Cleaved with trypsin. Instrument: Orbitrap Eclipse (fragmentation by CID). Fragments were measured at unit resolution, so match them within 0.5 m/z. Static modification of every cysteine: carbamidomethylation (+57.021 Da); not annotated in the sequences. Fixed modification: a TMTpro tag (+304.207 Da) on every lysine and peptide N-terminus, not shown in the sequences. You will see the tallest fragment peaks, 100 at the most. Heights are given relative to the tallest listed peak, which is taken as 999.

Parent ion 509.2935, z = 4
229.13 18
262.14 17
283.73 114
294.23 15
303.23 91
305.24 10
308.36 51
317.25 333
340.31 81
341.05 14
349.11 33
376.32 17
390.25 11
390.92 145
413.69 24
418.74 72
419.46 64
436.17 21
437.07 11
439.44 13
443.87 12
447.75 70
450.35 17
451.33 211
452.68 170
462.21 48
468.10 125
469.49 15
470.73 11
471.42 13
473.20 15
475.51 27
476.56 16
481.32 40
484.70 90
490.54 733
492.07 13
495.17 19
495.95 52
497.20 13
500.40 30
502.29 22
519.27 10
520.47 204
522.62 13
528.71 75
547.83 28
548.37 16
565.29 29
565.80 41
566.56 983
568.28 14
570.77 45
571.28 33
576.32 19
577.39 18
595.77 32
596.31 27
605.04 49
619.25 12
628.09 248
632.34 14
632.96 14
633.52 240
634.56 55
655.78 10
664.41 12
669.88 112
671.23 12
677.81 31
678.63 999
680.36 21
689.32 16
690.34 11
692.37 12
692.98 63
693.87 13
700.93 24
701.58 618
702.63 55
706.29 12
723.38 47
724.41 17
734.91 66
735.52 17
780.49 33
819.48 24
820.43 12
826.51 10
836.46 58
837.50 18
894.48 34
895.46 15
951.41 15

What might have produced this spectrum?
NTLFNLSNFLDK
Certainty: 0.99

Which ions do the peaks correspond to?
283.73 y2^2, 317.25 b3^2, 340.31 y3^2, 390.92 b4^2, 419.46 b1, 451.33 y1, 520.47 b2, 566.56 y2, 605.04 b8^2, 628.09 y8^2, 633.52 b3, 634.56 b3 13C, 678.63 b9^2, 701.58 y9^2, 780.49 b4, 894.48 b5, 895.46 b5 13C